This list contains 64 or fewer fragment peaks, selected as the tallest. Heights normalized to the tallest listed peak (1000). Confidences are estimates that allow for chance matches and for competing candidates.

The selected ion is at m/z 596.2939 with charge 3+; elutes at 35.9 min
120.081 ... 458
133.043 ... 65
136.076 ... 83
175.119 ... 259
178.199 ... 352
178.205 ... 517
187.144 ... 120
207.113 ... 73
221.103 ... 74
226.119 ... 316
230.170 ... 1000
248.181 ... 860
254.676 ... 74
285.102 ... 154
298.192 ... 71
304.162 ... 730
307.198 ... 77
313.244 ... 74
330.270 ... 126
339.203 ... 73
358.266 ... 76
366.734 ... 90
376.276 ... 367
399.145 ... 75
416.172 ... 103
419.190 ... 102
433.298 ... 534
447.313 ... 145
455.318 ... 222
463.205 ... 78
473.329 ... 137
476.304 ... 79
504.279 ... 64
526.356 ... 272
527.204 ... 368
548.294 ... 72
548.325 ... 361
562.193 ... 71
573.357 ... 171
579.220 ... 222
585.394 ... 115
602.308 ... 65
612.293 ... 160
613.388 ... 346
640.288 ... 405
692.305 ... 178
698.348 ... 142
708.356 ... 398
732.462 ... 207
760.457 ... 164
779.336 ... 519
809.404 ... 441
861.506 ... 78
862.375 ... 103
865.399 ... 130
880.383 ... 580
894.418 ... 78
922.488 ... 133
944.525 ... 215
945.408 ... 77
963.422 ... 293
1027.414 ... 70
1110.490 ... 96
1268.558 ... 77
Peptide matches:
* K(tmt)PASFM(ox)TSIC(cam)DER, very strong, 98%
Error: +0.3 ppm; Share of listed intensity explained: 46%; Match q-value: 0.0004; Residues the ladder does not order: K1-P2
Annotated peaks:
imm F: 120.081
imm C(cam): 133.043
y1: 175.119
whole tag: 230.170
b3-H2O++: 254.676
b4-H2O++: 298.192
y2: 304.162
b4++: 307.198
a1: 330.270
y3: 419.190
b2: 455.318
b3: 526.356
b8++: 548.294
y4-NH3: 562.193
y4: 579.220
a4: 585.394
b4: 613.388
y5: 692.305
a5: 732.462
b5: 760.457
y6: 779.336
y7-H2O: 862.375
y7: 880.383
y8-CH4SO: 963.422
y8: 1027.414
y9-CH4SO: 1110.490
y11-CH4SO: 1268.558

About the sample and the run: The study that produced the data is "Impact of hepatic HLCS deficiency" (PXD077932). Taxonomy: Mus musculus. Liver lysed in 8 M urea/TEAB, digested with LysC and trypsin, TMT 10-plex labelled, basic pH reverse-phase fractionation into 24 fractions, each run 2 h on Easy nLC 1200 with Orbitrap Fusion Lumos, HCD MS2. Recorded for this sample: run type: fraction series; material: liver; genotype: Hlcs floxed; time: 24 h fasted; tmt mix: eGFP-injected control and iCre-injected Hlcs liver knockout; fraction: 18. Proteins were subjected to digestion with trypsin. Note that the data were acquired on Orbitrap Fusion Lumos with HCD fragmentation.